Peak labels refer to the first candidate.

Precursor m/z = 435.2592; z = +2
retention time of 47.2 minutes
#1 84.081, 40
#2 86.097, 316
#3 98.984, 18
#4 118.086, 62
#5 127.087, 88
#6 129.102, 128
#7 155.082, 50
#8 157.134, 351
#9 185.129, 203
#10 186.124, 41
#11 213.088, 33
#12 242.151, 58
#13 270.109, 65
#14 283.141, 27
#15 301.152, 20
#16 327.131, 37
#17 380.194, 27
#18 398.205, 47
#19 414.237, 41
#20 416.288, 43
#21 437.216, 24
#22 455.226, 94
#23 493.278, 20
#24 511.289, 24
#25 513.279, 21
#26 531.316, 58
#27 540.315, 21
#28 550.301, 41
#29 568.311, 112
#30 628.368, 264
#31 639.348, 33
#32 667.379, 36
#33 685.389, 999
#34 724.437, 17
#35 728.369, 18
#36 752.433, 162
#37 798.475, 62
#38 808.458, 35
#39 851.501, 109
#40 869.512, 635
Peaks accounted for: 118.086: y(1) +V, 416.288: y(4) +GKL, 531.316: y(5) +D, 628.368: y(6) +P, 685.389: y(7) +G, 798.475: y(8) +L, 185.129: b(2) +AL, 242.151: b(3) +G, 639.348: b(7), 752.433: b(8) +L, 667.379: y(7)-18, 157.134: a(2), 724.437: a(8), 869.512: p, 127.087: int GP-28, 155.082: int GP, 186.124: int GK, 213.088: int PD, 270.109: int GPD, 301.152: int DGK, 327.131: int GPDG, 398.205: int PDGK, 414.237: int DGKL, 511.289: int PDGKL, 84.081: immonium K-17, 86.097: immonium L/I
Proposed sequence: ALGPDGKLV - 99%
Modifications: none; Elemental formula: C39H68N10O12; Monoisotopic mass: 868.5018 Da; Share of listed intensity explained: 84%; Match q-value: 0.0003; Neutral mass: 868.504 Da; Residues whose order the peaks leave open: G6-K7

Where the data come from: Sample from Homo sapiens. The sample: run type: fraction series; strain: SK-N-MC expressing HLA-A*02:01; material: cells; health: Ewing sarcoma; treatment: untreated; extract: HLA class I peptides (bb7.2 immunoprecipitation); fraction: 7. Proteolytic digestion was not part of the sample preparation. Which instrument? Orbitrap Fusion.